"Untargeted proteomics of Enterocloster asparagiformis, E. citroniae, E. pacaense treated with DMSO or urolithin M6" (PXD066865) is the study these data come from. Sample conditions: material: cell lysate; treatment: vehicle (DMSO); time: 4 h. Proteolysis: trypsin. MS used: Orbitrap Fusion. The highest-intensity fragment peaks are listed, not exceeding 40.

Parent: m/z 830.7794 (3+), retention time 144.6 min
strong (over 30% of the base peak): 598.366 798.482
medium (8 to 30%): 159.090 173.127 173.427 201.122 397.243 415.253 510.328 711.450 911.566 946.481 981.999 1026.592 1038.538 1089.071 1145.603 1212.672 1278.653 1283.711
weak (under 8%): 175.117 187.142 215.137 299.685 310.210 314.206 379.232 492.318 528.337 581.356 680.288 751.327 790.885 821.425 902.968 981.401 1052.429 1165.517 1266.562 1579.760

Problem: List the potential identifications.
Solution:
  SILTLASYDDKAWDISIPNVLR (prob. 0.99)

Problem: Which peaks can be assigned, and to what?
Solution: Imm-W at 159.090, a2 at 173.127, y1 at 175.117, internal LT-CO at 187.142, b2 at 201.122, internal LT at 215.137, y5++ at 299.685, b3 at 314.206, b4-H2O at 397.243, b4 at 415.253, b5-H2O at 510.328, b5 at 528.337, y5 at 598.366, y6 at 711.450, y7 at 798.482, y14++ at 821.425, y15++ at 902.968, y8 at 911.566, y16++ at 946.481, y17++ at 981.999, y9 at 1026.592, y18++ at 1038.538, y19++ at 1089.071, y20++ at 1145.603, y10 at 1212.672, b12 at 1278.653, y11 at 1283.711, b14 at 1579.760

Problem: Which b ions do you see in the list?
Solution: b2, b3, b4, b5, b12 and b14.

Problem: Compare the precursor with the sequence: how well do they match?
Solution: Calculated m/z 830.7795 implies an error of -0.1 ppm.

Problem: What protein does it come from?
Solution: Citrate synthase (ABID13_001320, A0ABV2FUH9, Enterocloster citroniae), residues 150 to 171; the same sequence is also encoded elsewhere (other genes: 2).